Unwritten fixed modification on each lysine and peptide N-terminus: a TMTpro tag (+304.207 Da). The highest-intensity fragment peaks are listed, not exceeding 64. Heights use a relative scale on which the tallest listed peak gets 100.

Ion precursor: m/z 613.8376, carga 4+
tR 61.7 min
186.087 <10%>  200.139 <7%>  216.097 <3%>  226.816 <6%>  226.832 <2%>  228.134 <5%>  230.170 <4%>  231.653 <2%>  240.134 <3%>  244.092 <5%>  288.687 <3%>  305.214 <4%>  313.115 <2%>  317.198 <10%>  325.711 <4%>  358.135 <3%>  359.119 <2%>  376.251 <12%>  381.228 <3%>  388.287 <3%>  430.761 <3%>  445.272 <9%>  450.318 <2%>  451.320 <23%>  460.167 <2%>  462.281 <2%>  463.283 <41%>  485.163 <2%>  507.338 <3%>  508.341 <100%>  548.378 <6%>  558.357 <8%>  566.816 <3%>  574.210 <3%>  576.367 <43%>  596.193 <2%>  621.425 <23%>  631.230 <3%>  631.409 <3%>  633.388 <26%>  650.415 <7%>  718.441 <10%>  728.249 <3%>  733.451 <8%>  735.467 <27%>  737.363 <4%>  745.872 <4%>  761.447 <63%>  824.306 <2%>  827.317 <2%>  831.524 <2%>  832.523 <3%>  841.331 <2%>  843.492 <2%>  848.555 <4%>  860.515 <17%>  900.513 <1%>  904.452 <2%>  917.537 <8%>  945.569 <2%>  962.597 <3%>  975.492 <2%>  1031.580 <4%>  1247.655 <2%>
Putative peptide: ASIGQVGNTDNENINLGK
Confidence in the match: 99%
Modified residues: only the fixed ones
Matched intensity: 83%
Bonds covered: 15 of 17
Species: Bdellovibrio bacteriovorus
Residues whose order the peaks leave open: T9-D10, N11-E12
Matched peaks: {"y2+": 508.341, "b5+": 761.447, "b3+": 576.367, "b2+": 463.283, "y4+": 735.467, "b4+": 633.388, "y3+": 621.425, "y1+": 451.320, "b6+": 860.515, "b1+": 376.251, "y4-NH3+": 718.441, "int GQ": 186.087, "b2-H2O+": 445.272, "a5+": 733.451, "b3-H2O+": 558.357, "b7+": 917.537, "int QV-CO": 200.139, "a3+": 548.378, "int NE": 244.092, "int QV": 228.134, "whole tag": 305.214, "y5+": 848.555, "b8+": 1031.580, "y6+": 962.597, "a6+": 832.523, "int NT": 216.097, "int NEN": 358.135, "y6-NH3+": 945.569, "int DNE": 359.119, "b6-NH3+": 843.492, "y5-NH3+": 831.524, "b10+": 1247.655, "int TDNE": 460.167, "b7-NH3+": 900.513}

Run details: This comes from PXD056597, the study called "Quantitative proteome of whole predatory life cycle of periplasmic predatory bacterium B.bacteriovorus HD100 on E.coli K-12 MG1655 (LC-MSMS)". organism=Bdellovibrio bacteriovorus HD100. Sample details: strain: HD100 and K-12 MG1655; material: cell pellet; genotype: wild type; medium: Ca/HEPES buffer. The proteins underwent trypsin digestion. Instrument: Orbitrap Fusion Lumos.